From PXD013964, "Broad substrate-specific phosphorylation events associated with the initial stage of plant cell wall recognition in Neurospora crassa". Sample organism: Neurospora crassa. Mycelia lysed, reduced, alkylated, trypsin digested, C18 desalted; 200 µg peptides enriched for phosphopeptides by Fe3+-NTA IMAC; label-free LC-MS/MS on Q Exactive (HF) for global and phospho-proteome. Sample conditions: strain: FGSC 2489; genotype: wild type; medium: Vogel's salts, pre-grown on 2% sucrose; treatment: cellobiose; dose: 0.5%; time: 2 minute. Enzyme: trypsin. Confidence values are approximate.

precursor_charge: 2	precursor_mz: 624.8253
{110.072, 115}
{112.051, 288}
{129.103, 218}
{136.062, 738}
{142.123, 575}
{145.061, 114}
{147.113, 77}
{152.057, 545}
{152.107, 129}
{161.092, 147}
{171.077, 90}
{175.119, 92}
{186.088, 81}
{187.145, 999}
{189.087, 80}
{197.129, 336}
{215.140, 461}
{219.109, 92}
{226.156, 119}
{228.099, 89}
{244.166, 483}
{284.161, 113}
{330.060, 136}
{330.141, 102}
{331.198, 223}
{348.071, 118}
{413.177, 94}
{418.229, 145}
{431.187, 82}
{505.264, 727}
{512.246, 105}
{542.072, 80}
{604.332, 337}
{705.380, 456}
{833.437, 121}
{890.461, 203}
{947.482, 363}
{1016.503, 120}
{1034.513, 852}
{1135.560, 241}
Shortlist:
* ITSGGQTVSSSPK: 99%
Mods: none
Monoisotopic mass: 1247.6357 Da
Mass error: +0.2 ppm
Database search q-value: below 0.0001
Protein match: Aminopeptidase (NCU09228, Q7S394)
Protein positions: 168-180
Stretches of unproven order: none
Peak annotations:
{110.072, 115} = none
{112.051, 288} = none
{129.103, 218} = y(1)-H2O
{136.062, 738} = none
{142.123, 575} = none
{145.061, 114} = internal SG
{147.113, 77} = y(1)
{152.057, 545} = none
{152.107, 129} = none
{161.092, 147} = internal TS-CO
{171.077, 90} = internal TS-H2O
{175.119, 92} = none
{186.088, 81} = internal GQ
{187.145, 999} = a(2)
{189.087, 80} = internal TS
{197.129, 336} = b(2)-H2O
{215.140, 461} = b(2)
{219.109, 92} = none
{226.156, 119} = y(2)-H2O
{228.099, 89} = none
{244.166, 483} = y(2)
{284.161, 113} = b(3)-H2O
{330.060, 136} = none
{330.141, 102} = internal SGGQ
{331.198, 223} = y(3)
{348.071, 118} = none
{413.177, 94} = none
{418.229, 145} = y(4)
{431.187, 82} = none
{505.264, 727} = y(5)
{512.246, 105} = none
{542.072, 80} = none
{604.332, 337} = y(6)
{705.380, 456} = y(7)
{833.437, 121} = y(8)
{890.461, 203} = y(9)
{947.482, 363} = y(10)
{1016.503, 120} = y(11)-H2O
{1034.513, 852} = y(11)
{1135.560, 241} = y(12)